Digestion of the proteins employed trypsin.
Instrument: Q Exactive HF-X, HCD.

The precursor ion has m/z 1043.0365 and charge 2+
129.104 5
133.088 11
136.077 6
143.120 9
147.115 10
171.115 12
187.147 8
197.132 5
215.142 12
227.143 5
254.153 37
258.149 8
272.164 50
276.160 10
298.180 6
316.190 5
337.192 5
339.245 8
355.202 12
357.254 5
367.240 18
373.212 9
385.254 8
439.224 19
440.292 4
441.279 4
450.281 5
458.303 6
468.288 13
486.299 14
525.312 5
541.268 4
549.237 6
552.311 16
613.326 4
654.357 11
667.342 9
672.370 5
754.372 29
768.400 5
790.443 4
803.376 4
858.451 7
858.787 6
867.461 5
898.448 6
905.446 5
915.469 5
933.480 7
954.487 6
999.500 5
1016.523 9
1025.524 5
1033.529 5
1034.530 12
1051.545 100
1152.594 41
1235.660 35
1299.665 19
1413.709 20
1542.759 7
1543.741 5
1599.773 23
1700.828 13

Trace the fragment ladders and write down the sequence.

The precursor ion at m/z 1043.0365 carries charge 2+, so its neutral mass is 2084.058 Da.

We read the y series from the C-terminus, starting from water plus a proton (19.018):
y1 147.115: +128.097 = K
y2 276.160: +129.045 = E
y3 439.224: +163.064 = Y
y4 552.311: +113.087 = L/I
y5 667.342: +115.031 = D
y6 754.372: +87.030 = S
y7 867.461: +113.089 = L/I
y8 954.487: +87.026 = S
y9 1051.545: +97.058 = P
y10 1152.594: +101.049 = T
y11 1299.665: +147.071 = F
y12 1413.709: +114.044 = N
y13 1542.759: +129.050 = E
y14 1599.773: +57.014 = G
y15 1700.828: +101.055 = T
Subtracting the last y ion from MH+: 384.24 = a gap (residues unknown)

From a start of one proton (1.007), the b ions read from the N-terminal end:
b2 171.115: +170.108 = a mass that would fit A + V, or G + L/I
b3 272.164: +101.049 = T
b4 385.254: +113.090 = L/I
b5 486.299: +101.045 = T
b? 672.370: +186.071 = a mass that would fit W, or A + D, or E + G
b? 933.480: +261.110 = a mass that would fit F + N
b? 1034.530: +101.050 = T

Combined: [gap 170.108]TLTGENFTPSLSDLYEK. These steps give only the mass of each gap. L = Leu or Ile.

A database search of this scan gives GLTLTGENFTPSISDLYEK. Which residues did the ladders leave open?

- GL: calculated 170.106, observed 170.108
Whole peptide: calculated 2084.031 Da, measured 2084.058.

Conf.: very strong, 99%
Peak annotations: 147.115: y_1; 276.160: y_2; 439.224: y_3; 552.311: y_4; 667.342: y_5; 754.372: y_6; 867.461: y_7; 954.487: y_8; 1051.545: y_9; 1152.594: y_10; 1299.665: y_11; 1413.709: y_12; 1542.759: y_13; 1599.773: y_14; 1700.828: y_15; 171.115: b_2; 272.164: b_3; 385.254: b_4; 486.299: b_5; 672.370: b_7; 933.480: b_9; 1034.530: b_10; 129.104: y_1-H2O; 258.149: y_2-H2O; 1033.529: y_9-H2O; 898.448: y_16-H2O^2; 254.153: b_3-H2O; 367.240: b_4-H2O; 468.288: b_5-H2O; 525.312: b_6-H2O; 654.357: b_7-H2O; 768.400: b_8-H2O; 915.469: b_9-H2O; 1016.523: b_10-H2O; 143.120: a_2; 357.254: a_4; 458.303: a_5; 187.147: int(LT-CO); 197.132: int(LT-H2O); 215.142: int(LT); 298.180: int(PSI); 316.190: int(TLT); 373.212: int(TLTG); 613.326: int(PSISDL); 136.077: Y immonium